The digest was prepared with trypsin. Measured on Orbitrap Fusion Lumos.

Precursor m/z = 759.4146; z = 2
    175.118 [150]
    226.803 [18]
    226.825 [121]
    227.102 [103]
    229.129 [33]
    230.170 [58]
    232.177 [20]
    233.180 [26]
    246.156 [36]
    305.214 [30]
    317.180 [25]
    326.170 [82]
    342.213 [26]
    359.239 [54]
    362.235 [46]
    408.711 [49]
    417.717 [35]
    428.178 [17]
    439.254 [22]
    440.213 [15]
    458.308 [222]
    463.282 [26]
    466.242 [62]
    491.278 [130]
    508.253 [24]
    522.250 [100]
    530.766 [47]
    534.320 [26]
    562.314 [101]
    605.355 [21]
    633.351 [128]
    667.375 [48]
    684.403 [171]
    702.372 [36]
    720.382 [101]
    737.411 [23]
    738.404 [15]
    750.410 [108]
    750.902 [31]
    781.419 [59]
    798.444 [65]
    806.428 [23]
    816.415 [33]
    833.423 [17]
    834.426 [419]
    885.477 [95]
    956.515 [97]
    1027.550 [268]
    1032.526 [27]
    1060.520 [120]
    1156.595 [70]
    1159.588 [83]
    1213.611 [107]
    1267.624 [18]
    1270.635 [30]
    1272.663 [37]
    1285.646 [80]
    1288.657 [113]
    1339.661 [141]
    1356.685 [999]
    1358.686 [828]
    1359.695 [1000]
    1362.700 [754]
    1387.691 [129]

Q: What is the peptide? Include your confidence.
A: (tmtpro)-GEAASNPEVIAR 0.99

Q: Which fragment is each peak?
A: 175.118 [y1], 229.129 [y2-NH3], 246.156 [y2], 305.214 [whole tag], 326.170 [internal-PEV], 342.213 [y3-NH3], 359.239 [y3], 362.235 [b1], 428.178 [internal-SNPE], 439.254 [internal-PEVI], 440.213 [internal-NPEV], 458.308 [y4], 463.282 [a2], 491.278 [b2], 534.320 [a3], 562.314 [b3], 605.355 [a4], 633.351 [b4], 667.375 [y6-NH3], 684.403 [y6], 702.372 [b5-H2O], 720.382 [b5], 750.410 [p-H2O++], 750.902 [p-NH3++], 781.419 [y7-NH3], 798.444 [y7], 806.428 [a6], 816.415 [b6-H2O], 834.426 [b6], 885.477 [y8], 956.515 [y9], 1027.550 [y10], 1032.526 [a8], 1060.520 [b8], 1156.595 [y11], 1159.588 [b9], 1272.663 [b10]

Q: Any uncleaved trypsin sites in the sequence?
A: No missed sites.